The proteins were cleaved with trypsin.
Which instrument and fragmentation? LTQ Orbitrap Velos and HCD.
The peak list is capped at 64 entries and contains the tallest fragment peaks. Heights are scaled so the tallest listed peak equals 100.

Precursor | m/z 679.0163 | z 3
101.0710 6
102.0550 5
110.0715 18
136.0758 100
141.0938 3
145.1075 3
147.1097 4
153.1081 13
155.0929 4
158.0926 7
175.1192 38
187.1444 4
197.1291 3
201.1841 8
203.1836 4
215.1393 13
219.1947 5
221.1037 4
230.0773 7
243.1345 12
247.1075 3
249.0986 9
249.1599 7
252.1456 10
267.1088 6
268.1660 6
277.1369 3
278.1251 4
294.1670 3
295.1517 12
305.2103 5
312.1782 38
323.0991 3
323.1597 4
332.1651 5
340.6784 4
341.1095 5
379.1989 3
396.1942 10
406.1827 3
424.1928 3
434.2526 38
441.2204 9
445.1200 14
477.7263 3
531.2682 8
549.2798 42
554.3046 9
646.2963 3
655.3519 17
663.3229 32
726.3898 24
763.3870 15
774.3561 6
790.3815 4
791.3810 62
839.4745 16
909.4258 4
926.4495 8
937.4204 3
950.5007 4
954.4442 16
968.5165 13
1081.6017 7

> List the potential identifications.
[iTRAQ8plex]-EDNQYLELATLEHR (prob. 0.99)

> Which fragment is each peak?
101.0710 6 Imm-Q
102.0550 5 Imm-E
110.0715 18 Imm-H
136.0758 100 Imm-Y
141.0938 3 unassigned
145.1075 3 unassigned
147.1097 4 unassigned
153.1081 13 unassigned
155.0929 4 unassigned
158.0926 7 y1-17
175.1192 38 y1
187.1444 4 int(TL-28)
197.1291 3 int(TL-18)
201.1841 8 unassigned
203.1836 4 unassigned
215.1393 13 int(TL)
219.1947 5 unassigned
221.1037 4 unassigned
230.0773 7 int(DN)
243.1345 12 int(LE)
247.1075 3 unassigned
249.0986 9 int(EH-18)
249.1599 7 unassigned
252.1456 10 unassigned
267.1088 6 int(EH)
268.1660 6 unassigned
277.1369 3 unassigned
278.1251 4 unassigned
294.1670 3 y2-18
295.1517 12 y2-17
305.2103 5 intact tag
312.1782 38 y2
323.0991 3 unassigned
323.1597 4 unassigned
332.1651 5 unassigned
340.6784 4 unassigned
341.1095 5 unassigned
379.1989 3 unassigned
396.1942 10 unassigned
406.1827 3 unassigned
424.1928 3 y3-17
434.2526 38 b1
441.2204 9 y3
445.1200 14 unassigned
477.7263 3 unassigned
531.2682 8 b2-18
549.2798 42 b2
554.3046 9 y4
646.2963 3 b3-17
655.3519 17 y5
663.3229 32 b3
726.3898 24 y6
763.3870 15 a4
774.3561 6 b4-17
790.3815 4 unassigned
791.3810 62 b4
839.4745 16 y7
909.4258 4 unassigned
926.4495 8 a5
937.4204 3 b5-17
950.5007 4 y8-18
954.4442 16 b5
968.5165 13 y8
1081.6017 7 y9

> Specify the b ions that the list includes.
b1, b2, b3, b4 and b5.

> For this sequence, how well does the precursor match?
The computed m/z is 679.0181; the error is therefore -2.7 ppm.

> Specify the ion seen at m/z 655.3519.
The peak at m/z 655.3519 is y5: the last 5 residues (TLEHR), charge 1+.